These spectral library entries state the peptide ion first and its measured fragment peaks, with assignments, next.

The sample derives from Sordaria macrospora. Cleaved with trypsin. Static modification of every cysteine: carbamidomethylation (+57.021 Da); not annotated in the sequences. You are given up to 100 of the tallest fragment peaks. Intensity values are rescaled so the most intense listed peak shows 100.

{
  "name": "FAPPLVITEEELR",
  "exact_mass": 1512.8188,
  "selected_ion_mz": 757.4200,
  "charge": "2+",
  "moz": [120.076,126.055,129.102,136.076,169.097,175.119,183.149,191.118,195.113,211.144,213.160,219.113,245.127,269.088,288.202,308.195,310.213,329.192,354.175,379.269,382.166,407.266,417.244,423.295,433.245,520.347,545.231,546.286,625.372,648.363,675.333,776.378,800.443,889.463,890.450,968.551,988.531,1008.519,1101.618,1198.667,1206.600,1295.723],
  "abundance": [3,3,2,4,2,4,7,5,3,9,1,3,1,4,11,8,6,1,4,3,4,10,1,2,4,3,1,3,2,100,5,19,1,31,1,12,26,7,15,56,1,10],
  "label": ["","","","","internal AP","y1","internal PL-CO","a2","internal PP","internal PL","internal LV","b2","","","y2","internal PPL","internal PLV","","","","","internal PPLV","y3","internal PLVI","","internal PPLVI","","y4","b6","y11++","y5","y6","","y7","","b9","y8","","y9","y10","","y11"]
}
Reliability: 0.99

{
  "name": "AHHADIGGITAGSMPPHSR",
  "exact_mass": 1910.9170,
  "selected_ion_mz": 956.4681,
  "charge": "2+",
  "moz": [136.087,143.638,166.061,173.091,175.119,181.108,192.077,196.420,208.120,209.103,262.152,275.124,301.843,303.121,306.119,324.130,328.151,346.162,374.156,385.215,389.207,399.203,409.224,417.199,437.213,461.189,494.235,496.260,497.188,514.216,532.226,551.250,576.292,577.286,593.315,600.304,610.276,617.316,636.348,645.311,664.344,674.339,702.328,724.355,747.377,759.352,811.382,837.417,843.908,844.431,852.422,852.919,868.406,872.435,921.440,930.458,939.448,939.933,947.962,948.449,973.477,1011.581,1040.496,1041.489,1044.521,1093.518,1102.542,1111.509,1112.512,1153.578,1154.580,1189.598,1210.604,1250.606,1267.619,1292.612,1301.611,1302.614,1319.612,1320.636,1363.694,1380.712,1381.701,1417.670,1478.701,1495.724,1496.728,1497.709,1514.666,1522.866,1549.749,1566.784,1567.775,1568.758,1651.786,1703.793,1704.836,1962.771],
  "abundance": [1,1,2,1,8,10,4,5,1,72,8,3,1,6,8,31,50,56,23,1,2,2,3,24,18,3,6,11,2,7,50,4,11,2,85,2,2,15,3,38,10,2,11,11,2,12,3,2,12,10,17,79,31,20,14,2,43,2,19,2,3,29,33,43,6,5,3,6,7,4,14,4,20,4,100,2,7,10,7,14,3,22,64,2,7,44,63,7,3,2,6,28,94,3,4,3,26,3],
  "label": ["","","","internal TA","y1","a2","","","","b2","y2","internal HH","","","","internal HAD","b3-H2O","b3","","","a4","y3","","b4","internal HADI","internal HHAD","","y4","","b5-H2O","b5","","y5-NH3","y11++","y5","","","a6","","b6","","a7","b7","y6","","b8","y7","","y17-NH3++","","y17++","","y8","b9","y9-H2O","","y9","","precursor-NH3++","","b10","","y10","","b11","","","","","y11","","","y12","y13-NH3","y13","","b14-H2O","b14-H2O iso1","b14","","y14-NH3","y14","","","y15-NH3","y15","y15 iso1","","","","y16-NH3","y16","","","","","",""]
}
Reliability: 0.99

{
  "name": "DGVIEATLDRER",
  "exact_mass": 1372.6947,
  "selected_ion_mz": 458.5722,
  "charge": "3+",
  "moz": [112.086,126.454,127.050,129.103,145.061,173.056,173.092,175.119,185.165,196.773,200.140,201.124,213.159,215.139,226.119,230.634,243.133,272.123,286.151,304.161,395.211,421.728,443.233,460.260,487.251,495.254,542.791,551.796,558.265,601.327,601.838,629.835,634.829,643.330,661.350,671.351,760.424,772.393,789.413,800.419,815.385,833.395,843.432,860.457,868.346,900.468,928.461,929.444,971.486,972.471,1348.639],
  "abundance": [1,1,3,5,4,10,2,9,4,3,1,1,1,9,5,12,7,14,1,2,4,1,1,8,10,48,2,100,7,7,1,4,2,2,1,4,1,4,1,2,2,1,8,41,1,1,2,2,13,3,1],
  "label": ["immonium R-NH3","","","","a2","b2","internal AT","y1","internal VI-CO","","","","internal VI","internal TL","","y3++","internal IE","b3","y2-H2O","y2","y6++","y7-H2O++","y3-NH3","y3","","y8++","y9-H2O++","y9++","y4-NH3","y10++","","y11++","","","","y5-NH3","","y6-NH3","y6","","","","y7-NH3","y7","","","","","y8-H2O","y8-NH3",""]
}
Reliability: 0.99

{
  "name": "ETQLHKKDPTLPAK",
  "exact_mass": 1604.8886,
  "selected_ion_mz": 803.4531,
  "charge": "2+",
  "moz": [126.162,126.467,129.102,136.075,141.102,147.113,169.097,177.423,198.529,213.088,218.150,231.102,265.119,268.584,293.113,297.192,315.202,341.145,428.286,567.842,581.307,609.299,626.387,636.854,646.354,719.395,737.392,741.418,790.318,794.443,869.504,944.472,962.494,980.520,997.599,1134.651,1140.490,1204.484,1247.695,1273.688,1291.694,1302.336,1613.573],
  "abundance": [2,5,20,5,2,19,3,2,4,3,6,2,3,3,6,6,100,5,5,3,4,12,58,3,7,5,13,5,3,34,19,4,19,39,18,19,4,11,4,20,48,4,3],
  "label": ["","","y1-H2O","","internal PA-CO","y1","internal PA","","","b2-H2O","y2","","","","","y3-H2O","y3","b3-H2O","y4","","a5","b5","y6","","b11++","","b6","y7","","precursor-H2O++","y8","","b8-H2O","b8","y9","y10","","","","b11-H2O","b11","",""]
}
Reliability: 0.99

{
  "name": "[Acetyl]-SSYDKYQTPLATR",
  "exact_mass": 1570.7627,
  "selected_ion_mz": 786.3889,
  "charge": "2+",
  "moz": [126.465,129.102,136.076,175.119,196.446,199.071,217.082,223.107,226.118,244.129,244.165,251.103,276.165,279.097,282.181,316.129,330.177,334.139,344.122,347.204,352.150,362.136,366.129,380.145,389.181,407.192,412.193,430.200,459.151,477.161,495.171,539.302,557.340,596.819,605.259,614.359,639.278,658.387,678.345,721.866,724.408,758.332,768.300,768.446,769.426,777.384,777.872,797.419,803.353,886.387,905.476,914.388,931.490,932.482,949.509,1015.431,1077.596,1175.606,1192.634,1320.240,1355.672,1617.309],
  "abundance": [1,28,32,9,1,8,1,5,9,12,3,2,5,4,1,1,1,3,2,7,5,6,16,4,1,4,1,1,4,3,1,15,39,3,1,4,1,30,2,4,1,2,10,3,7,7,4,1,1,1,3,5,2,3,100,2,19,2,26,1,3,2],
  "label": ["","","immonium Y","y1","","b2-H2O","b2","internal SY-CO","","internal DK","","internal SY","y2","internal YD","internal PLA","","y3-NH3","","","y3","a3","b3-H2O","internal SYD","b3","","internal YDK","","","","b4-H2O","b4","y9++","y5","y10++","b5-H2O","","","y6","y11++","y12++","","","","y7-H2O","y7-NH3","precursor-H2O++","precursor-NH3++","","","a7","","b7","y8-H2O","y8-NH3","y8","b8","y9","y10-NH3","y10","","y11",""]
}
Reliability: 0.99